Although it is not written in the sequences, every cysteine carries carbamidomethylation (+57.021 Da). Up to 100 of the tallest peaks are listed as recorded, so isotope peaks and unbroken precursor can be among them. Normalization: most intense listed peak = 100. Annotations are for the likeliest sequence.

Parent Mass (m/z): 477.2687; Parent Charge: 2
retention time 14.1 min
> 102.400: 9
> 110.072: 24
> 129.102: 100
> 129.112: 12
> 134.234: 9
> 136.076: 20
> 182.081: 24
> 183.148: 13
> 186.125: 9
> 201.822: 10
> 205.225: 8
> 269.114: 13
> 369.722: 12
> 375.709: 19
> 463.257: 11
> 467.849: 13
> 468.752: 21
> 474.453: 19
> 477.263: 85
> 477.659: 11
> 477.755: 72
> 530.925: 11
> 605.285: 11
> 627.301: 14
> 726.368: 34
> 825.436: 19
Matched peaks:
182.081 y1
269.114 y2
627.301 y5
726.368 y6
825.436 y7
468.752 prec-NH3++
136.076 imm Y
Candidate: KVVKETSY (99%)
Mods: none
Elemental formula: C43H72N10O14
Theoretical neutral mass: 952.5229 Da
Backbone bonds with an ion: 5 of 7
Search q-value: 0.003
Protein match: Mitochondrial carrier homolog 1 (MTCH1, Q9NZJ7)
Protein's organism: Homo sapiens
Neutral mass: 952.523 Da
Specificity: one end was not made by the enzyme
Residues the ladder does not order: K4-T6

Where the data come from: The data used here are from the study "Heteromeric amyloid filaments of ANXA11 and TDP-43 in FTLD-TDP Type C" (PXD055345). The sample was obtained from Homo sapiens. Experimental condition: material: prefrontal cortex, sarkosyl-insoluble filament extract; clinical group: FTLD-TDP type C; extract: sarkosyl-insoluble, chymotrypsin digest; fraction: 5. Proteolysis was carried out with chymotrypsin. Spectra were acquired by HCD fragmentation; the instrument was Q Exactive Plus.